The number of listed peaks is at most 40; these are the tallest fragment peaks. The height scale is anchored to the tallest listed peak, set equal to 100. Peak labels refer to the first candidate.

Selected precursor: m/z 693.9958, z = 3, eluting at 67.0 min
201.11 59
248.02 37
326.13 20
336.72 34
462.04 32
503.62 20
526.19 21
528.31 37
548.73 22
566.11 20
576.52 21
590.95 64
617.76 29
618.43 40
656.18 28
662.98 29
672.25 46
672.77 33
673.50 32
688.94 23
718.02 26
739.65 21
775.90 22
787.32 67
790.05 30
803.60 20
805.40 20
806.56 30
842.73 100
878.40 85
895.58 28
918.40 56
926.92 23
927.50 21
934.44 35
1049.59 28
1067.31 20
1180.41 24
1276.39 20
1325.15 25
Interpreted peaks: y2 +TK = 248.02; y4 +DV = 462.04; y6 +PL = 672.25; y6^2 = 336.72; y7 +D = 787.32; y8 +F = 934.44; y9 +D = 1049.59; y11^2 +KF = 662.98; y14^2 +DED = 842.73; y15^2 +A = 878.40; y16^2 +P = 926.92; b3 +IDP = 326.13; y13-18^2 = 775.90; a2 = 201.11
Candidate: IDPADEDKFDFDPLDVTK
Confidence: 0.99
Other possibilities: none
Mods: none; Calculated mass: 2078.9684 Da; Precursor mass error: -1.4 ppm; Explained intensity: 46%; Backbone bonds with an ion: 10 of 17; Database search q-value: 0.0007; Residues the ladder does not order: I1-D2, D5-D7, K8-F9, P13-L14, D15-V16, T17-K18

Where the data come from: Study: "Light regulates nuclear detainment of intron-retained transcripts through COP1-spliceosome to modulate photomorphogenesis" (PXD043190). The sample comes from Arabidopsis thaliana. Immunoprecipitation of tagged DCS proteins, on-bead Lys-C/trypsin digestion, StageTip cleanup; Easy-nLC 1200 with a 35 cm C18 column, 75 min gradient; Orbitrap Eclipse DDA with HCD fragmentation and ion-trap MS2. The peptides come from proteins digested with trypsin. Acquired with HCD fragmentation. Fragment tolerance: 0.5 m/z.